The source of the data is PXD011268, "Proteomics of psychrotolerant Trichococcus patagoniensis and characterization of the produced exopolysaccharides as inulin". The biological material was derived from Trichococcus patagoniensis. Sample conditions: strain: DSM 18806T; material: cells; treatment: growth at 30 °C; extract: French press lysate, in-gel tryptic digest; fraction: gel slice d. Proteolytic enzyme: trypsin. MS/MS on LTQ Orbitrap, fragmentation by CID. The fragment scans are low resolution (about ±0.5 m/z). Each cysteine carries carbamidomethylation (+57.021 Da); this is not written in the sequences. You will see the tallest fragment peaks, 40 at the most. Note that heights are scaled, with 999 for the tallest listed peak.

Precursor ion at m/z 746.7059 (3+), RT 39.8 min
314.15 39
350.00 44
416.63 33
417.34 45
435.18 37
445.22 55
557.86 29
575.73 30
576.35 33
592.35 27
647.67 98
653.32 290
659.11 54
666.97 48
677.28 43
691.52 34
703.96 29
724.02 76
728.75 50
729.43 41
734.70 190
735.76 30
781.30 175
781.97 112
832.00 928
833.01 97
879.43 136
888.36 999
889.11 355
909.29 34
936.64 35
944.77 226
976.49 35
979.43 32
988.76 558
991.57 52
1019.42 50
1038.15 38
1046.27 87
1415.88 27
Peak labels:
y5: 647.67
y6: 734.70
y8: 976.49
y12²⁺: 666.97
y13²⁺: 724.02
y14²⁺: 781.30
y15²⁺: 832.00
y16²⁺: 888.36
y17²⁺: 944.77
y18²⁺: 988.76
y19²⁺: 1046.27
b5: 576.35
b6: 677.28
y16-H2O²⁺: 879.43
y6 iso1: 735.76
Top hit: FDSILTDNGAEVIESKDWAK (confidence 0.99)
PTMs: none
Theoretical neutral mass: 2237.0852 Da
Share of listed intensity explained: 69%
Cleavages seen: 11 of 19
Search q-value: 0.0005
Organism: Trichococcus patagoniensis
Neutral mass: 2237.096 Da
Residues the ladder does not order: G9-V12, I13-E14, K16-K20